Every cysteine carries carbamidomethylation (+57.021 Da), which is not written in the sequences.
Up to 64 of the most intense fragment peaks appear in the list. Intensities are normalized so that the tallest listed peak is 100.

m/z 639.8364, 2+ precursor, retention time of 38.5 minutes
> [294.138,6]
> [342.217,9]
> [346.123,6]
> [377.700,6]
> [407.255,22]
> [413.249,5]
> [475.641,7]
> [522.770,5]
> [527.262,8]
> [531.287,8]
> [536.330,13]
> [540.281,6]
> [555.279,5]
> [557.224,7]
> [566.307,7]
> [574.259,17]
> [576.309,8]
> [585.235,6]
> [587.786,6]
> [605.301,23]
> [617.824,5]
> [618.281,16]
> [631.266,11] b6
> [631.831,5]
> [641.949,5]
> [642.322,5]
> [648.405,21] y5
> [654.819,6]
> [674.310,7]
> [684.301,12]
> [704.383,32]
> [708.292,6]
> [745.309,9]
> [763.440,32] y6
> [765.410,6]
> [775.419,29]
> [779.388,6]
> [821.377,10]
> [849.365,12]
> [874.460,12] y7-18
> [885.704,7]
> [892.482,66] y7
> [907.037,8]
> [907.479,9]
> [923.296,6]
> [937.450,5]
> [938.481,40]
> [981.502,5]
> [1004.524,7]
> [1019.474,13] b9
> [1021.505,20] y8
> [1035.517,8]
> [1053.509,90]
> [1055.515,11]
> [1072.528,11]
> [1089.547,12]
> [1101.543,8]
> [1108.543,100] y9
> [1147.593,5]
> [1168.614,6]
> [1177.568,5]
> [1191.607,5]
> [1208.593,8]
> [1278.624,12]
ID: GISEEDLQFIK (almost certain)
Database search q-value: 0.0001; Species: Flavobacterium johnsoniae; Order not shown by the fragments: G1-I2, L7-F9, I10-K11
Probably co-isolated: LIDYAVDELTK (2+, m/z 640.34): b5 576.309, y6 704.383, y7 775.419, y9 1053.509

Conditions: Species of origin: Flavobacterium johnsoniae. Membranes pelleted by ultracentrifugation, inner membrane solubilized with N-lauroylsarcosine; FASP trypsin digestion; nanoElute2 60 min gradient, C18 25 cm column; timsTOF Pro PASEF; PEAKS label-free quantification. The proteins underwent trypsin digestion. Instrument | timsTOF Pro.